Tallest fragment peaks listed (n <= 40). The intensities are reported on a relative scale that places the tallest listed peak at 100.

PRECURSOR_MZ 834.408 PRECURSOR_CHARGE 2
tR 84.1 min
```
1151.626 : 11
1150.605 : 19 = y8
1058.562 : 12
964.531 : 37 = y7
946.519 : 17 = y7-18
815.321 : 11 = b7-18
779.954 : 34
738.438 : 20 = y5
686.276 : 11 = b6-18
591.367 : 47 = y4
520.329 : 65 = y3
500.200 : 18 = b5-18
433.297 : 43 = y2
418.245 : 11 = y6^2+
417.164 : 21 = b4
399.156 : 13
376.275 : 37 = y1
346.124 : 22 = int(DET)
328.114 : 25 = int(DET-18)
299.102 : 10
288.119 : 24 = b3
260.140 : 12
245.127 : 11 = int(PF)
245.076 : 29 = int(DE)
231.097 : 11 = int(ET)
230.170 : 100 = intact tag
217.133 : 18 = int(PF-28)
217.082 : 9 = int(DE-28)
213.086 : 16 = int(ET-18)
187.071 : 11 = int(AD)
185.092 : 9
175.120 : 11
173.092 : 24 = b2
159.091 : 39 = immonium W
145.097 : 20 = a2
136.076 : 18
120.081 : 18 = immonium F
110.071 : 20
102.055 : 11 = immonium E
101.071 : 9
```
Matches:
#1 TADETWEPFASGK[TMT6plex], firm
PTMs: a TMT 6/10/11-plex tag on K13 | Formula: C72[13C]4H111N16[15N]O25 | Calculated monoisotopic mass: 1666.8042 Da | Intensity explained: 82% | Cleavages seen: 11 of 12 | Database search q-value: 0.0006 | Protein: Transthyretin (TTR, A0A8C0YWX6) | Species: Canis lupus | Measured neutral mass: 1666.801 Da | Residues whose order the peaks leave open: T1-A2

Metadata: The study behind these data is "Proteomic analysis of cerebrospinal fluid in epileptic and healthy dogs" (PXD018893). Sampled organism(s): Canis lupus familiaris. Sample conditions: material: cerebrospinal fluid. The sample was digested using trypsin. These spectra were measured on Q Exactive Plus.